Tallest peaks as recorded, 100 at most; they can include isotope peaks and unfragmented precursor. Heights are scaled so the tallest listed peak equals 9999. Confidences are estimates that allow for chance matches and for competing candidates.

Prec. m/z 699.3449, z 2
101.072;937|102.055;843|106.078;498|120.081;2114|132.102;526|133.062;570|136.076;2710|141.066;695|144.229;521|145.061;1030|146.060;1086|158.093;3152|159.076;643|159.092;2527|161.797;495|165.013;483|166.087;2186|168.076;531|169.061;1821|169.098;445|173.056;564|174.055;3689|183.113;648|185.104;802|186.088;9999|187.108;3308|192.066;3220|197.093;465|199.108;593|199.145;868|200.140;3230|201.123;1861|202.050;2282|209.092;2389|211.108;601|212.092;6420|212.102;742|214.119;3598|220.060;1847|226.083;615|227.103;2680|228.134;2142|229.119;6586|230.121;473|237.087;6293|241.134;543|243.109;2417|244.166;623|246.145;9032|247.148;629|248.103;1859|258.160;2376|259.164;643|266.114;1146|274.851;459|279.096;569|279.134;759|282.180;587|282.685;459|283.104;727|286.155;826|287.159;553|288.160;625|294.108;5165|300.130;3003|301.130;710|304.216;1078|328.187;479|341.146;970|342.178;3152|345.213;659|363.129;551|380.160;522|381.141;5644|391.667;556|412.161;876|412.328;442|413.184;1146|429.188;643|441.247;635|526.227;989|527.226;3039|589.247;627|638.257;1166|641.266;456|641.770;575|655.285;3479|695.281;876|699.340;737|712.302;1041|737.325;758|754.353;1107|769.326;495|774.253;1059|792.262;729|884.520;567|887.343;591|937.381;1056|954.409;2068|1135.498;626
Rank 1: NANPEWNQVVNL [99%]
Backbone bonds with an ion: 8 of 11
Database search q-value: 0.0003
Protein: Myoferlin (MYOF, Q9NZM1)
Neutral mass: 1396.675 Da
Termini: one end was not made by the enzyme
Residues the ladder does not order: N1-A2, P4-E5, N7-Q8
Annotated peaks: {"101.072": "Imm-Q", "102.055": "Imm-E", "132.102": "y1", "158.093": "a2", "159.092": "Imm-W", "168.076": "b2-H2O", "169.061": "b2-NH3", "186.088": "b2", "228.134": "y2-H2O", "229.119": "y2-NH3", "230.121": "y2-NH3 isotope", "246.145": "y2", "247.148": "y2 isotope", "283.104": "b3-NH3", "300.130": "b3", "301.130": "b3 isotope", "328.187": "y3-NH3", "341.146": "int(NPE)", "342.178": "int(NQV)", "345.213": "y3", "380.160": "b4-NH3", "413.184": "int(PEW)", "429.188": "int(WNQ)", "441.247": "int(NQVV)", "526.227": "b5", "527.226": "int(NPEW)", "655.285": "int(PEWNQ)", "695.281": "b6-NH3", "699.340": "prec²⁺", "712.302": "b6", "754.353": "int(PEWNQV)", "937.381": "b8-NH3", "954.409": "b8"}

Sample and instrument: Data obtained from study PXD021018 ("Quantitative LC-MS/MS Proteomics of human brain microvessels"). The origin of the sample is Homo sapiens. Label-free quantitative proteomics of microvessels isolated from human brain samples to measure drug-metabolizing enzymes, transporters and other proteins for use in physiologically based pharmacokinetic models. The samples are individual donor brains. Sample conditions: material: brain microvessels; extract: tryptic peptides (FASP). The peptides come from proteins digested with trypsin. MS2 spectra: HCD, acquired on Q Exactive HF.